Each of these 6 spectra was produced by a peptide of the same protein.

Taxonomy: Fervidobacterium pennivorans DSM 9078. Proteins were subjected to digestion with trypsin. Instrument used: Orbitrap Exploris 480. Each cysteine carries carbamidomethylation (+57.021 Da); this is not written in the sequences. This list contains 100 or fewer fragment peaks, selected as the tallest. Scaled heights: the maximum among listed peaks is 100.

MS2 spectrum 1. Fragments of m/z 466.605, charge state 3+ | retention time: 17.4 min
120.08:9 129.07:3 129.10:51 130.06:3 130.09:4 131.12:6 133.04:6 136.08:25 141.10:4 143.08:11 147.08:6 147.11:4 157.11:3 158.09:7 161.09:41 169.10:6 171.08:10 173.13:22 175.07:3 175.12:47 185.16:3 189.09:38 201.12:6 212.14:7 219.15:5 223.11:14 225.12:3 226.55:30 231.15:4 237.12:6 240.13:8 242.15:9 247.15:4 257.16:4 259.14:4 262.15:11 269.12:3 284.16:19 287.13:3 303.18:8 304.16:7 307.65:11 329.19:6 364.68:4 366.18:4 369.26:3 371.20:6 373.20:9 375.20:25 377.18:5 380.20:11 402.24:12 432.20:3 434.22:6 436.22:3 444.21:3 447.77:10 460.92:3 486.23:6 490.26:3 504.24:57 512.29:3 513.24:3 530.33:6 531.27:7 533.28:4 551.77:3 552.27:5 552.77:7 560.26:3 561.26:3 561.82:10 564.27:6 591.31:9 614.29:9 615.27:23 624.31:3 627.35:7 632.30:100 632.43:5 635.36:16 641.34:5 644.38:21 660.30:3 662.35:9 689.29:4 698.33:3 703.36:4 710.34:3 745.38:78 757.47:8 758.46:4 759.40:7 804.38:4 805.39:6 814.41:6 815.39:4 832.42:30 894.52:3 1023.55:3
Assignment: KFVEHINKVAGR [very strong, 99%]
Peak annotations:
175.12 → y1+
644.38 → y6+
635.36 → y11++
402.24 → y4+
447.77 → y8++
561.82 → y10++
120.08 → F immonium
303.18 → y3+
757.47 → y7+
627.35 → y6-NH3+
158.09 → y1-NH3+
530.33 → y5+
641.34 → b5+
259.14 → b2-NH3+
257.16 → y5-NH3++
512.29 → y9++
157.11 → y1-H2O+
1023.55 → y9+
460.92 → precursor-NH3+++
894.52 → y8+
624.31 → b5-NH3+
Likely co-fragmented peptide: TSLQEAER, charge 2, m/z 467.24; its peaks: b2+ 189.09, y2+ 304.16, y3+ 375.20, y4+ 504.24, y5+ 632.30, y6+ 745.38, y7+ 832.42

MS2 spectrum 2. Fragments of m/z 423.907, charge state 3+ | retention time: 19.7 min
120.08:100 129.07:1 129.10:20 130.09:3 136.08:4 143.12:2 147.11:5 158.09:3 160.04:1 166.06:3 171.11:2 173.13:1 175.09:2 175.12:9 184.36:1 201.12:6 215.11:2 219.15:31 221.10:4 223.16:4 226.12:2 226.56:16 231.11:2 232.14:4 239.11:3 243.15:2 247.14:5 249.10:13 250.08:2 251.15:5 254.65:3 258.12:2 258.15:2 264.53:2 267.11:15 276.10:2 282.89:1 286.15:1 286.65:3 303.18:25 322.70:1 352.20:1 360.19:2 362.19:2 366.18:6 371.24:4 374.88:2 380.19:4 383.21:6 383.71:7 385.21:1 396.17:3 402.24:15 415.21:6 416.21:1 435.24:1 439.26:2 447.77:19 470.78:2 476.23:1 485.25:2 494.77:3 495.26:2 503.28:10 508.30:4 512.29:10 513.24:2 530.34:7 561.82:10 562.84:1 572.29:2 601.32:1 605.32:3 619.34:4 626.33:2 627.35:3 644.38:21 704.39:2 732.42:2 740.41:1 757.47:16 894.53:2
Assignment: FVEHINKVAGR [very strong, 99%]
Peak annotations:
120.08 → F immonium
219.15 → a2+
303.18 → y3+
644.38 → y6+
447.77 → y8++
757.47 → y7+
267.11 → internal EH
402.24 → y4+
249.10 → internal EH-H2O
512.29 → y9++
503.28 → y9-H2O++
561.82 → y10++
175.12 → y1+
530.34 → y5+
366.18 → internal VEH
251.15 → internal HI
247.14 → b2+
223.16 → internal HI-CO
380.19 → internal EHI
232.14 → y2+
158.09 → y1-NH3+
239.11 → internal EH-CO
627.35 → y6-NH3+
626.33 → b5+
513.24 → b4+
485.25 → a4+
894.53 → y8+
439.26 → y8-NH3++
215.11 → y2-NH3+
243.15 → internal NK
143.12 → internal VA-CO
171.11 → internal VA
374.88 → y10+++
286.15 → y3-NH3+
385.21 → y4-NH3+
322.70 → y6++
129.07 → internal AG

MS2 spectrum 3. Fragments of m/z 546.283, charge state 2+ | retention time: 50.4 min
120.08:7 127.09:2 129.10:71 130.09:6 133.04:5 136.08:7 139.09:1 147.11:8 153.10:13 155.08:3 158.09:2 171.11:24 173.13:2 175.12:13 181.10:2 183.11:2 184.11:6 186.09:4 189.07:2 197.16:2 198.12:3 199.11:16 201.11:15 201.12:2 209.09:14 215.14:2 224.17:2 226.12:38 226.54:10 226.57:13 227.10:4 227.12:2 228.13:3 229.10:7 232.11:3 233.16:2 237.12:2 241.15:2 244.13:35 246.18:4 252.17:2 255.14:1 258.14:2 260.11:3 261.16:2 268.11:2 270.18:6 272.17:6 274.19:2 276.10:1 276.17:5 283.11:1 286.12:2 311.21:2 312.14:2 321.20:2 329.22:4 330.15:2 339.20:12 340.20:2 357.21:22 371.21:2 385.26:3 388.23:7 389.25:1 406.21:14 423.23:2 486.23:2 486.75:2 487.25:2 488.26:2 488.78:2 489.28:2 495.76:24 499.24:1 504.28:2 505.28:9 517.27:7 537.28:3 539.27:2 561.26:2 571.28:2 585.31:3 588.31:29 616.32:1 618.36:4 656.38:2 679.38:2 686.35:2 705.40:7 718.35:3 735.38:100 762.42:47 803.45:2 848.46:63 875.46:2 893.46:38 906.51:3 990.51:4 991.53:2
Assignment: TPMGSLVCVK [very strong, 99%]
Peak annotations:
129.10 → y1-H2O+
762.42 → y7+
893.46 → y8+
495.76 → y9++
171.11 → a2+
357.21 → internal GSLV
199.11 → b2+
406.21 → y3+
505.28 → y4+
147.11 → y1+
705.40 → y6+
130.09 → y1-NH3+
133.04 → C(cam) immonium
246.18 → y2+
618.36 → y5+
990.51 → y9+
585.31 → internal PMGSLV
537.28 → precursor-H2O++
330.15 → b3+
686.35 → b7+
286.12 → internal PMG
312.14 → b3-H2O+
181.10 → b2-H2O+
486.75 → y9-H2O++
258.14 → internal GSL
276.10 → internal MGS

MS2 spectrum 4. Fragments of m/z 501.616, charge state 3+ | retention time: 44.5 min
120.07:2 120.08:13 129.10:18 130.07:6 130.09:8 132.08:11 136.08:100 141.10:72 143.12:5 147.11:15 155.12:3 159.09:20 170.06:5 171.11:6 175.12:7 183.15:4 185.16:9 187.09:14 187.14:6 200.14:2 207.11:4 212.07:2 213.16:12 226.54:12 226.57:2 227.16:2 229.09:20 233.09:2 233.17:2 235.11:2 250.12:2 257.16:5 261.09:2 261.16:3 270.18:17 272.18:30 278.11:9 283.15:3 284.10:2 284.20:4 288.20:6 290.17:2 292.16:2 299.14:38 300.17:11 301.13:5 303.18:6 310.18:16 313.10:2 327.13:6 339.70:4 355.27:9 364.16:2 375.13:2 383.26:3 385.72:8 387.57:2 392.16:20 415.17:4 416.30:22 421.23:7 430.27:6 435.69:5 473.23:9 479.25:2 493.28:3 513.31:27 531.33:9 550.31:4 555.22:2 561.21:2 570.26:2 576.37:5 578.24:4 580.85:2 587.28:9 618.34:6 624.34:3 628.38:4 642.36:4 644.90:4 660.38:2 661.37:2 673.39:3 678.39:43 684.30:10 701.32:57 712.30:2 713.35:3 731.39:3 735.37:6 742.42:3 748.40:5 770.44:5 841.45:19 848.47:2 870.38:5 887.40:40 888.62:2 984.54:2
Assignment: YNIKTQIEPIAGR [very strong, 99%]
Peak annotations:
136.08 → Y immonium
513.31 → y5+
278.11 → b2+
175.12 → y1+
303.18 → y3+
257.16 → y5++
748.40 → b6+
642.36 → y6+
624.34 → y6-H2O+
250.12 → a2+
984.54 → y9+
261.09 → b2-NH3+

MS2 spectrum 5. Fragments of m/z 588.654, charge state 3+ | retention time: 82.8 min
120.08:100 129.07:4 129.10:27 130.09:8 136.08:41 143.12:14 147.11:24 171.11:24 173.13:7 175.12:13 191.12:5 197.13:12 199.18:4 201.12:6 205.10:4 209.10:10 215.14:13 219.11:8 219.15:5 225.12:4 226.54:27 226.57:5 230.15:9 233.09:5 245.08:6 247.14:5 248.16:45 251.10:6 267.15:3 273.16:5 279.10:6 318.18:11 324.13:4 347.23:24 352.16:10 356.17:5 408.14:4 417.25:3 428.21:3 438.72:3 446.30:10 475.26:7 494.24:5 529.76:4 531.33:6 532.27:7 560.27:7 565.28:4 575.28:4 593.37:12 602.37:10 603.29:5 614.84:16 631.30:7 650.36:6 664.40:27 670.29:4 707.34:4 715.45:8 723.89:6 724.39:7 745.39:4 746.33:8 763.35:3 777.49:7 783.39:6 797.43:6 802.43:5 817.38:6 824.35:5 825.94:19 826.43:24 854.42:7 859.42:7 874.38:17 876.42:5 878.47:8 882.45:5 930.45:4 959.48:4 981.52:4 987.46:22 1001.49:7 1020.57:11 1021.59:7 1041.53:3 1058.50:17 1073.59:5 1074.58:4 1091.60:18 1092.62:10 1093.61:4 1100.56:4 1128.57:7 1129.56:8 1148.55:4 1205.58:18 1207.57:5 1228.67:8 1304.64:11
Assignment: IGFFAHADQIAFVVTK [very strong, 99%]
Peak annotations:
120.08 → F immonium
248.16 → y2+
129.10 → y1-H2O+
664.40 → y6+
826.43 → y15++ isotope
147.11 → y1+
347.23 → y3+
171.11 → b2+
987.46 → b9+
825.94 → y15++
1091.60 → y10+
614.84 → y11++
143.12 → a2+
215.14 → y4-NH3++
593.37 → y5+
318.18 → b3+
1020.57 → y9+
446.30 → y4+
209.10 → internal AH
352.16 → internal GFF
230.15 → y2-H2O+
219.11 → internal FA
1228.67 → y11+
130.09 → y1-NH3+
777.49 → y7+
724.39 → y13++ isotope
859.42 → b8+
173.13 → internal VT-CO
201.12 → internal VT
650.36 → y12++
723.89 → y13++
797.43 → y14++
356.17 → internal FAH
247.14 → internal FV
1073.59 → y10-H2O+
494.24 → b9++
191.12 → internal FA-CO
219.15 → internal FV-CO
959.48 → a9+
205.10 → internal GF
324.13 → internal HAD
1100.56 → b10+
1074.58 → y10-NH3+
417.25 → internal AFVV
428.21 → internal ADQI

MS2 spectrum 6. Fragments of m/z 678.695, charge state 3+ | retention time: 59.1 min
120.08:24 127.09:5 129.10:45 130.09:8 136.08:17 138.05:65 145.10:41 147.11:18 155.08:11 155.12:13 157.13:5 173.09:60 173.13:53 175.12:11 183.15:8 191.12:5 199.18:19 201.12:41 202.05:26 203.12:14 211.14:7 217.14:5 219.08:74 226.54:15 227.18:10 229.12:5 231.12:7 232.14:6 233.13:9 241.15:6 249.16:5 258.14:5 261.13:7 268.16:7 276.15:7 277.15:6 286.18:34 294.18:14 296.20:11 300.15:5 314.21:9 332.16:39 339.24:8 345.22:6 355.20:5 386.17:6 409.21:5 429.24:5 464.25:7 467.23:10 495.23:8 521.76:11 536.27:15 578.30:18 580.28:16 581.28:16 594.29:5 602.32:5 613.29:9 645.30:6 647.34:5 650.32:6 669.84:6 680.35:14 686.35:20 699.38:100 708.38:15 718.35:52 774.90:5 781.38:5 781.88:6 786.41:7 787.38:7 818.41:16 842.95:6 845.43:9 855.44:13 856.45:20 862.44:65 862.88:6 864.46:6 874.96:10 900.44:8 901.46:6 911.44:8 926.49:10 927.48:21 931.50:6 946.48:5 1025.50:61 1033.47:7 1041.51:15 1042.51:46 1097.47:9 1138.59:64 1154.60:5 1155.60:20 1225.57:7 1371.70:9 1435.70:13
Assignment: TALISIPLKYM(+15.99)HNPYEK [very strong, 99%]
Peak annotations:
173.09 → b2+
718.35 → y11++
129.10 → y1-H2O+
145.10 → a2+
286.18 → b3+
686.35 → y11-CH4SO++
147.11 → y1+
136.08 → Y immonium
818.41 → y13++
536.27 → y4+
1435.70 → y11+
155.08 → b2-H2O+
296.20 → internal LIS-H2O
874.96 → y14++
613.29 → y9++
314.21 → internal LIS
1097.47 → y8+
1371.70 → y11-CH4SO+
339.24 → internal PLK
130.09 → y1-NH3+
268.16 → b3-H2O+
1033.47 → y8-CH4SO+
276.15 → y2+
1225.57 → y9+
787.38 → y6+
842.95 → y14-CH4SO++
931.50 → y15++
650.32 → y5+
774.90 → y12++
258.14 → y2-H2O+
Likely co-fragmented peptide: AM(+15.99)LYYPQELGR, charge 2, m/z 678.83; its peaks: y1+ 175.12, b2+ 219.08, y2+ 232.14, b3+ 332.16, y3+ 345.22, b4+ 495.23, y5+ 602.32, y6+ 699.38, y7+ 862.44, y8+ 1025.50, y9+ 1138.59

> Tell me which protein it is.
Peptidase family protein (Ferpe_1345, H9UD29).

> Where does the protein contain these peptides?
TPMGSLVCVK (48-57), IGFFAHADQIAFVVTK (64-79), KFVEHINKVAGR (263-274), FVEHINKVAGR (264-274), YNIKTQIEPIAGR (275-287), TALISIPLKYMHNPYEK (304-320).

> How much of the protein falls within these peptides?
19% coverage, from 68 of 358 residues.